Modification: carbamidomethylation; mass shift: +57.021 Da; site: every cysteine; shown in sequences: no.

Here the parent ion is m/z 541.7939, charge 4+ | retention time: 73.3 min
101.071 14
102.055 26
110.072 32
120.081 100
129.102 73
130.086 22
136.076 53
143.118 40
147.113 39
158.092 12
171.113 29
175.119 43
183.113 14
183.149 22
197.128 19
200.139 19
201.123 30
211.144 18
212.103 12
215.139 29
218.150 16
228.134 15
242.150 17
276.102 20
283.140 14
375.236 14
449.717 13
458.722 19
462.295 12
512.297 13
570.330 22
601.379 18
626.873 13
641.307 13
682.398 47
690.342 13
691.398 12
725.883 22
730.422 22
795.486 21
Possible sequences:
1. LPNAMNAAEITDKLGLHSLR (0.99)
Chemical formula: C93H158N28O29S | Precursor mass error: -0.2 ppm | Matched intensity: 35% | Stretches of unproven order: L1-P2, N3-N6, T11-D12, G15-L16, S18-L19
Explained peaks:
175.119	y1
375.236	y3
512.297	y4
682.398	y6
228.134	y6^3
795.486	y7
462.295	y8^2
570.330	y10^2
626.873	y11^2
691.398	y12^2
211.144	b2
641.307	b6
158.092	y1-NH3
183.149	a2
283.140	internal PNA
102.055	imm E
110.072	imm H

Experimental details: Sample from Homo sapiens. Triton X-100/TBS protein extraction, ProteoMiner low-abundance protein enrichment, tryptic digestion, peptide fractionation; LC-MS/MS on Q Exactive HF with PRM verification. Recorded for this sample: material: liver tissue; method: LC-MS/MS, Q Exactive HF. How were the ions fragmented? By HCD.